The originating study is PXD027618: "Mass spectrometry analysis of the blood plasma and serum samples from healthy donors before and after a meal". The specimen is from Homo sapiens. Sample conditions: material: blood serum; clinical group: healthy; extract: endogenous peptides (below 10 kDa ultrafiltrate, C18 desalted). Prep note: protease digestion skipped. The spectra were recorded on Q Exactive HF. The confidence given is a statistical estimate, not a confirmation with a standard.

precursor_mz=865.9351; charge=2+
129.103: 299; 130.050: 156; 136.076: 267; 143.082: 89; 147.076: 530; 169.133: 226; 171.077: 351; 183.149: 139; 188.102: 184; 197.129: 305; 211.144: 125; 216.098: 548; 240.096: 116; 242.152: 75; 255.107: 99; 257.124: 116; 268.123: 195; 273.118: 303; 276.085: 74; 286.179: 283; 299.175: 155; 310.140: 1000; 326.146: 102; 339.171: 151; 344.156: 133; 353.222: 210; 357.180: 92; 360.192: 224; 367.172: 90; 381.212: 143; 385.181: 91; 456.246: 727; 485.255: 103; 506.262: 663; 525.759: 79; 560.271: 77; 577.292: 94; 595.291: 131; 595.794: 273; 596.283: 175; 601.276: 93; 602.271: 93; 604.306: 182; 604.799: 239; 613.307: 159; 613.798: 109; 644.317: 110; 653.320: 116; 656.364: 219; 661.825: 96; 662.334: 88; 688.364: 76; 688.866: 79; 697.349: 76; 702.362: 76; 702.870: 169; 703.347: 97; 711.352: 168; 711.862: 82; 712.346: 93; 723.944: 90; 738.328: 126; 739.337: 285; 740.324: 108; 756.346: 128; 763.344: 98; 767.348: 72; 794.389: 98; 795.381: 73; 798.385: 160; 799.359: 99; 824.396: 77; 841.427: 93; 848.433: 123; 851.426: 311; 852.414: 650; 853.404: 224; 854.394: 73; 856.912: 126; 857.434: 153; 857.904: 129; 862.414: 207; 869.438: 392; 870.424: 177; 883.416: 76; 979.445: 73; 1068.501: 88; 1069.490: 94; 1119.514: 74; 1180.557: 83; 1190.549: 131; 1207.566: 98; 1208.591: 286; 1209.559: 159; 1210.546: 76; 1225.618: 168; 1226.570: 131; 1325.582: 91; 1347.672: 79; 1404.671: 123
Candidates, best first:
1. QQQPHHIPTSAPVYQ (99%)
PTMs: none
Monoisotopic mass: 1729.8536 Da
Precursor error: +1.2 ppm
Matched intensity: 46%
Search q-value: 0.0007
Protein's organism: Homo sapiens
Assigned peaks:
- 130.050: y1-NH3
- 136.076: imm(Y)
- 147.076: y1
- 169.133: int(PV-CO)
- 183.149: int(IP-CO)
- 197.129: int(PV)
- 211.144: int(IP)
- 240.096: b2-NH3
- 257.124: b2
- 310.140: y2
- 360.192: int(PVY)
- 367.172: b3-H2O
- 385.181: b3
- 506.262: y4
- 525.759: b9-NH3++
- 560.271: y5-NH3
- 577.292: y5
- 601.276: b5-H2O
- 602.271: b5-NH3
- 604.306: b11-H2O++
- 604.799: b11-NH3++
- 613.307: b11++
- 653.320: b12-NH3++
- 661.825: b12++
- 702.362: b13-H2O++
- 738.328: b6-H2O
- 739.337: b6-NH3
- 756.346: b6
- 851.426: b7-H2O
- 852.414: b7-NH3
- 857.434: precursor-NH3++
- 862.414: y8
- 869.438: b7
- 1208.591: b11-NH3
- 1225.618: b11